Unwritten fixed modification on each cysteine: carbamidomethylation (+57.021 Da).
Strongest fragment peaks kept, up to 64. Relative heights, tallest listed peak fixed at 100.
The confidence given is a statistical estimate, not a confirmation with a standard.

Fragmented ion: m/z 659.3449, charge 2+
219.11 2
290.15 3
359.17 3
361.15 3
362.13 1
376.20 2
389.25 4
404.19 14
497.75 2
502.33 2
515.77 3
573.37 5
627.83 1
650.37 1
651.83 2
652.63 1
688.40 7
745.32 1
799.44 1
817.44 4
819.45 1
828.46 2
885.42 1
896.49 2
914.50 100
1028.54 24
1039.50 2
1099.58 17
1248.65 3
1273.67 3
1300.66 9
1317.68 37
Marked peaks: 389.25: y2; 502.33: y3; 573.37: y4; 688.40: y5; 817.44: y6; 914.50: y7; 1028.54: y8; 1099.58: y9; 219.11: b2; 290.15: b3; 404.19: b4; 745.32: b7; 799.44: y6-H2O; 896.49: y7-H2O; 376.20: a4; 1317.68: precursor
Ranked matches:
#1 AFANPEDALK[hydroxyisobutyryl]R (90%)
PTMs: hydroxyisobutyrylation on K10; Share of listed intensity explained: 86%; Cleavages seen: 8 of 10; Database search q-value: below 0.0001; Source protein: Prostaglandin E synthase (Ptges, Q9JM51); Protein's organism: Mus musculus; Order taken from the database: A1-F2, K10-R11

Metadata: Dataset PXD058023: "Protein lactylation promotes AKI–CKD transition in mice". The sample was sourced from Mus musculus. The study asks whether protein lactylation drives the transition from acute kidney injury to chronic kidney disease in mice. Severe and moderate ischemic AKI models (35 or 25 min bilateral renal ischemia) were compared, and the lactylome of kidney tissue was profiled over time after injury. Sample details: material: kidney. Protease: trypsin. Data were collected on timsTOF Pro. Fragment peaks have been charge-reduced to 1+ wherever their charge could be determined.